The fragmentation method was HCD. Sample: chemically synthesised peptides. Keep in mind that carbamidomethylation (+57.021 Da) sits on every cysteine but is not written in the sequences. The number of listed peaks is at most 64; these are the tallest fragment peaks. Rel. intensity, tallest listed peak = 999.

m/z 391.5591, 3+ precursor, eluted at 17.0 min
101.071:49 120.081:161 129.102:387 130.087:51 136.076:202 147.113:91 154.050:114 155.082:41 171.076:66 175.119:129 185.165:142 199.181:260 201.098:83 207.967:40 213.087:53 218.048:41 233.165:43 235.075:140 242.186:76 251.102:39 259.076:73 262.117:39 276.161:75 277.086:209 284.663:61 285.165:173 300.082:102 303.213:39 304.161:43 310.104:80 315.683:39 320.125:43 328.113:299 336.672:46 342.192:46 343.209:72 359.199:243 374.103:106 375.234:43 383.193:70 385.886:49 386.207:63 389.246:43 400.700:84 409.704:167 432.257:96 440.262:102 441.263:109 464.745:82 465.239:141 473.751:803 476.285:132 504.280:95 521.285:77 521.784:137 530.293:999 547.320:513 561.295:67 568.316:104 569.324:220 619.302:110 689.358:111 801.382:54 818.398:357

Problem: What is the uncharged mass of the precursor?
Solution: 1171.655 Da, which is the difference m/z − 1.00728 multiplied by 3.

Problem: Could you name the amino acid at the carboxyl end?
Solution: K = lysine.

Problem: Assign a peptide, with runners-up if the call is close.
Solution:
1) LLKEQEERK (99%)

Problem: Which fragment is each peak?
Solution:
immonium Q	101.071
y(1)-18	129.102
y(1)-17	130.087
y(1)	147.113
a(2)	199.181
int. LK	242.186
y(2)	303.213
y(5)-17^2	336.672
precursor-17^3	385.886
y(6)-18^2	400.700
y(6)^2	409.704
y(3)	432.257
y(7)-18^2	464.745
y(7)-17^2	465.239
y(7)^2	473.751
y(8)-18^2	521.285
y(8)-17^2	521.784
y(8)^2	530.293
y(4)	561.295
y(5)	689.358
y(6)	818.398

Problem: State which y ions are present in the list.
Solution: y1, y2, y3, y4, y5, y6, y7 and y8.

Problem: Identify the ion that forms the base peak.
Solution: m/z 530.293 is labelled y(8)^2, which refers to the last 8 residues (LKEQEERK), charge 2+.

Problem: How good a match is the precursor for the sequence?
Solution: The error is -0.5 ppm relative to the theoretical m/z of 391.5593.